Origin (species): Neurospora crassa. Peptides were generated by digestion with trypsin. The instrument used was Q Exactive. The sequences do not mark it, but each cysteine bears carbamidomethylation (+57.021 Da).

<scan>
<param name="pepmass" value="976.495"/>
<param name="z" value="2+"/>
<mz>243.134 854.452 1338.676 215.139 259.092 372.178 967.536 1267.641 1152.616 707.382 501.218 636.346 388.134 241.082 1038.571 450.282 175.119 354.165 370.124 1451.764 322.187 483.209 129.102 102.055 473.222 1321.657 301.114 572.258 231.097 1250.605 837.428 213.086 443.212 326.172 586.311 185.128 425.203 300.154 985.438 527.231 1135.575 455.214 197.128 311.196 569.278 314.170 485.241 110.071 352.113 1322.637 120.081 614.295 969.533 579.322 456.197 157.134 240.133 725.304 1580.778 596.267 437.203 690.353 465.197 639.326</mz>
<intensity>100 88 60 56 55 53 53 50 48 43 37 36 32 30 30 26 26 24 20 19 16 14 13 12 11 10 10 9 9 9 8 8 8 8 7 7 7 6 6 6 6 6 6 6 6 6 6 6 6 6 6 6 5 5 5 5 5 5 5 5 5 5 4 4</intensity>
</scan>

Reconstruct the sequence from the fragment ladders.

Taking the precursor at m/z 976.495 with its charge of 2+, we get a neutral mass of 1950.975 Da.

Reading the y ions from the C-terminus, with water plus a proton (19.018) as the start:
y1 175.119: +156.101 = R
y2 322.187: +147.068 = F
y3 450.282: +128.095 = K
y4 579.322: +129.040 = E
y5 636.346: +57.024 = G
y6 707.382: +71.036 = A
y7 854.452: +147.070 = F
y8 967.536: +113.084 = L/I
y9 1038.571: +71.035 = A
y10 1152.616: +114.045 = N
y11 1267.641: +115.025 = D
y12 1338.676: +71.035 = A
y13 1451.764: +113.088 = L/I
Gap between the last y ion and the whole peptide (MH+): 500.22 = a stretch of undetermined residues

Take a proton (1.007) as the start and read the b series from the N-terminus:
b2 243.134: +242.127 = a mass that would fit E + L/I, or K + N
b3 372.178: +129.044 = E
b4 501.218: +129.040 = E
b ion 985.438: +484.220 = a stretch of undetermined residues

These steps get as far as [242.127]EELADNALFAGEKFR, leaving the gaps open. Leu and Ile weigh the same, so both are written L.

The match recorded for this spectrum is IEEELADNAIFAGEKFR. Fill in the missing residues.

242.127 Da is IE, whose residues add up to 242.127.
Whole peptide: calculated 1950.969 Da, measured 1950.975.

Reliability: 0.99
Annotated peaks: 102.055 -> immonium E; 120.081 -> immonium F; 157.134 -> internal-LA-CO; 175.119 -> y1; 185.128 -> internal-LA; 215.139 -> a2; 231.097 -> internal-EE-CO; 241.082 -> internal-EE-H2O; 243.134 -> b2; 259.092 -> internal-EE; 300.154 -> internal-LAD; 301.114 -> internal-ADN; 314.170 -> internal-ELA; 322.187 -> y2; 354.165 -> b3-H2O; 370.124 -> internal-EEE-H2O; 372.178 -> b3; 388.134 -> internal-EEE; 443.212 -> internal-EELA; 450.282 -> y3; 473.222 -> a4; 483.209 -> b4-H2O; 501.218 -> b4; 579.322 -> y4; 636.346 -> y5; 690.353 -> y6-NH3; 707.382 -> y6; 837.428 -> y7-NH3; 854.452 -> y7; 967.536 -> y8; 985.438 -> b9; 1038.571 -> y9; 1152.616 -> y10; 1250.605 -> y11-NH3; 1267.641 -> y11; 1321.657 -> y12-NH3; 1338.676 -> y12; 1451.764 -> y13